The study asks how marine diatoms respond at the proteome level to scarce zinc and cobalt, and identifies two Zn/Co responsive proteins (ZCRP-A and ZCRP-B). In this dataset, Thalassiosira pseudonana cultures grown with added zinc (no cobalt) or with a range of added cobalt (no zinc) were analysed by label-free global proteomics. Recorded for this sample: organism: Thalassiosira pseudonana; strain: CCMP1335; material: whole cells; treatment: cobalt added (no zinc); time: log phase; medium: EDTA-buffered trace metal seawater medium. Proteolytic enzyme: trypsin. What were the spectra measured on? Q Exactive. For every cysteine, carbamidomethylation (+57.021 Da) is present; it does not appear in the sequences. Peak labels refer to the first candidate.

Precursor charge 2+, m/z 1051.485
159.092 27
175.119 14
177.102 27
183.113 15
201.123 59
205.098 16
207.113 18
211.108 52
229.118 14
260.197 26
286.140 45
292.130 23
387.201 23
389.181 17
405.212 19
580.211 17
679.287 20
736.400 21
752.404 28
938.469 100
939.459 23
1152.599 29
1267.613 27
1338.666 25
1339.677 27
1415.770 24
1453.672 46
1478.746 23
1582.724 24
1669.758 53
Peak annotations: 260.197 [y2], 752.404 [y6], 938.469 [y8], 1152.599 [y10], 1267.613 [y11], 1338.666 [y12], 1453.672 [y13], 1582.724 [y14], 1669.758 [y15], 229.118 [b2], 286.140 [b3], 211.108 [b2-H2O], 201.123 [a2], 177.102 [int(GF-CO)], 205.098 [int(GF)], 292.130 [int(GFS)], 1339.677 [y12 iso1]
Candidates, best first: {"EVGFSEDADTLGEMFDVIK": "99%"}
Chemical formula: C92H140N20O34S; Calculated monoisotopic mass: 2100.9562 Da; Bonds covered: 11 of 18